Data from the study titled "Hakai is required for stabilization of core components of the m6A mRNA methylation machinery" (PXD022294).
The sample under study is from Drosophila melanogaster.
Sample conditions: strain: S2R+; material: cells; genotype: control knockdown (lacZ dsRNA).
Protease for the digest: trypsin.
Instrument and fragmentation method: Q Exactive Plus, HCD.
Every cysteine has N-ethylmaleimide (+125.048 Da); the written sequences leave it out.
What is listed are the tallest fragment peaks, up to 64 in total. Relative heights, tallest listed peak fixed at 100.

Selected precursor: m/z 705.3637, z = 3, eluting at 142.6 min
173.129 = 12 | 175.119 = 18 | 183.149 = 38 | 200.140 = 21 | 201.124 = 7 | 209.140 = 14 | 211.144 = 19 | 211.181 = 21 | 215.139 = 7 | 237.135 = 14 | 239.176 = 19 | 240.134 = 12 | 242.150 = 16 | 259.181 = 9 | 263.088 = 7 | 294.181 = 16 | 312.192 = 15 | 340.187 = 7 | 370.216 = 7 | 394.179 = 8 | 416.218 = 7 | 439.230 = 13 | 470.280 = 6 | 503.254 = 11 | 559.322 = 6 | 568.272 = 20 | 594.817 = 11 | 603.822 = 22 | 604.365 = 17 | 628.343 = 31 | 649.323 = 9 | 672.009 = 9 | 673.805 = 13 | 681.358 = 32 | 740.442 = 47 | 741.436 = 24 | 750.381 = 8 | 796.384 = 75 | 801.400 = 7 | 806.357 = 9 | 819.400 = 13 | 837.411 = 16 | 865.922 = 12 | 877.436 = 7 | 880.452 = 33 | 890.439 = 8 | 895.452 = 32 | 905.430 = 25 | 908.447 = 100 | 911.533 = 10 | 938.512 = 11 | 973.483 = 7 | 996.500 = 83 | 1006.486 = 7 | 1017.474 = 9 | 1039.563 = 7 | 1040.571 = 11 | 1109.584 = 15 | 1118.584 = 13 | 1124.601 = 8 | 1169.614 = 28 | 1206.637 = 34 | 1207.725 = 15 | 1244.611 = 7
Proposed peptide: LRDTTYSAPITVDIEYTR
Confidence: 99%
Other contenders: none in contention
Modified residues: none
Formula: C93H148N24O32
Precursor mass error: +0.1 ppm
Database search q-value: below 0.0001
Protein: DNA-directed RNA polymerase III subunit RPC2 (Polr3B, P25167)
Position in protein: 112-129
Precursor neutral mass: 2113.069 Da
Annotation: int. TV-CO at 173.129, y1 at 175.119, int. PI-CO at 183.149, int. TV at 201.124, int. PI at 211.144, int. IT at 215.139, int. PIT-H2O at 294.181, int. PIT at 312.192, y3 at 439.230, b9++ at 503.254, y4 at 568.272, y10-H2O++ at 594.817, y10++ at 603.822, y5 at 681.358, b6 at 750.381, y6 at 796.384, b7-H2O at 819.400, b7 at 837.411, y7-H2O at 877.436, a8 at 880.452, b8-H2O at 890.439, y7 at 895.452, b8 at 908.447, y8 at 996.500, y9 at 1109.584, b10 at 1118.584, y10 at 1206.637